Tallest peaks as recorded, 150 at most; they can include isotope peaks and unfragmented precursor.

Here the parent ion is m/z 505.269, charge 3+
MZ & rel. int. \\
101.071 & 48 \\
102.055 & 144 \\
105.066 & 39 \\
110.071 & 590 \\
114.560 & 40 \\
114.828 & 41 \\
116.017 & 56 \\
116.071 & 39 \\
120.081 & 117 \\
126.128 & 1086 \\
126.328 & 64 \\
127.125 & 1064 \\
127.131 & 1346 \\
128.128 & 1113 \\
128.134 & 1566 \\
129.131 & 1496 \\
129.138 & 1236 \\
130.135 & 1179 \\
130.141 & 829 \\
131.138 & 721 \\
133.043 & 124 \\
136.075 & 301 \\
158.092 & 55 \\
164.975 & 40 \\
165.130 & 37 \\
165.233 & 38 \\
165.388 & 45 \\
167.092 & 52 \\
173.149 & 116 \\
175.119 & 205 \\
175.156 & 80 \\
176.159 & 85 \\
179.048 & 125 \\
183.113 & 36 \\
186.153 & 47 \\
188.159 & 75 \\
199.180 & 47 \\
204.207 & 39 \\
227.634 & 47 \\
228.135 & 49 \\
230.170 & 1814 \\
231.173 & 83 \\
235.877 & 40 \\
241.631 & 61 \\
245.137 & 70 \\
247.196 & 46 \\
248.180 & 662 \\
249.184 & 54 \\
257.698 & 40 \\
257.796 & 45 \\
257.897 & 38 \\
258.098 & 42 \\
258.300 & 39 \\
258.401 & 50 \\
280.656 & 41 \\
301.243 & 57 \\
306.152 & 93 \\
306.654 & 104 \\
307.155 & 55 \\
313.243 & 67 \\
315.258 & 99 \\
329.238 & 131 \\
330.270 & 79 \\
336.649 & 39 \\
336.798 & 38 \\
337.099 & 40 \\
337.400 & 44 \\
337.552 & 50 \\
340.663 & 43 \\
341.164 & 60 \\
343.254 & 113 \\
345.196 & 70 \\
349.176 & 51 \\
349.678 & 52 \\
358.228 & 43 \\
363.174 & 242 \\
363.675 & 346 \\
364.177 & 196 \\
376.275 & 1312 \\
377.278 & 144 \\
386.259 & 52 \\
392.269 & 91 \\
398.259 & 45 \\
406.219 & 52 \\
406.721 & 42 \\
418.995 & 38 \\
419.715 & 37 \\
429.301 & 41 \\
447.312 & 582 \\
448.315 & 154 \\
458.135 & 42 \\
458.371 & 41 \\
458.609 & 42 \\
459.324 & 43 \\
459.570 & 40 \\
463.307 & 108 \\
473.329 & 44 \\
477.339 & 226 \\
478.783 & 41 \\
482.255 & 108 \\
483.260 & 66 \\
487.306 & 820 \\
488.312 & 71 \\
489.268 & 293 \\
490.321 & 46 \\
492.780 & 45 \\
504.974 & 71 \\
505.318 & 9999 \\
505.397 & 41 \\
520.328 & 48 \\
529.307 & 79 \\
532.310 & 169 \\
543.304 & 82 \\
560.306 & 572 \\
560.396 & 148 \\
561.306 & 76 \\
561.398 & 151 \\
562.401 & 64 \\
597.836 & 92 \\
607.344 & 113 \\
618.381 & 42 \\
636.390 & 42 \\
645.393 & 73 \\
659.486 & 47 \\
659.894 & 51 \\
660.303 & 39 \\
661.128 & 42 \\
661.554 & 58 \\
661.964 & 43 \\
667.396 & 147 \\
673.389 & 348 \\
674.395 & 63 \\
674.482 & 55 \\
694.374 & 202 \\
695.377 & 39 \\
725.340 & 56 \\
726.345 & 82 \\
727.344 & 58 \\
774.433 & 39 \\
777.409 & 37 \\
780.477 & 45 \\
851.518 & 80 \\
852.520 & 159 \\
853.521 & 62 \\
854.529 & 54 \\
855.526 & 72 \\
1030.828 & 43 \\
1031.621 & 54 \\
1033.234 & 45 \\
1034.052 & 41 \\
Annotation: 376.275 = y1 +K[TMT6plex]; 447.312 = y2 +A; 607.344 = y3 +C[Carbamidomethyl]; 694.374 = y4 +S; 329.238 = b1 +[TMT6plex]-V; 489.268 = b2 +C[Carbamidomethyl]; 560.306 = b3 +A; 673.389 = b4 +L; 429.301 = y2-H2O; 777.409 = y5-CH4SO; 301.243 = a1; 532.310 = a3; 645.393 = a4; 133.043 = immonium C(cam); 230.170 = intact tag; 126.128 = reporter; 127.125 = reporter; 127.131 = reporter; 128.128 = reporter; 128.134 = reporter; 129.131 = reporter; 129.138 = reporter; 130.135 = reporter; 130.141 = reporter; 131.138 = reporter; 231.173 = intact tag isotope; 377.278 = y1 isotope; 448.315 = y2 isotope; 561.306 = b3 isotope; 674.395 = b4 isotope; 695.377 = y4 isotope
Ranking:
1. [TMT6plex]-VC[Carbamidomethyl]ALM[Oxidation]SC[Carbamidomethyl]AK[TMT6plex] (99%)
Share of listed intensity explained: 47%
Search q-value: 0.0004
Species: Mus musculus
Order not fixed by the main ion series: none

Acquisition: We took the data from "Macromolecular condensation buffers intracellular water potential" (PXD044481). The sample was taken from Mus musculus. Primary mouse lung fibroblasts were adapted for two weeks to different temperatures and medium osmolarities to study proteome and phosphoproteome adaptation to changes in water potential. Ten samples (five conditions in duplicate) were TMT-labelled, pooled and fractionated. Lysis in urea, Lys-C/trypsin digestion, TMT10plex labelling, pooled, basic pH reverse-phase fractionation into 18 fractions, nanoLC-MS/MS on Q Exactive Plus, data-dependent acquisition. The sample: material: primary lung fibroblasts; tmt channels: control, hypoosmotic, hyperosmotic, low temperature, high temperature (duplicates) mixed in one run. Digestion protease: trypsin. The technique used to fragment the peptides was HCD.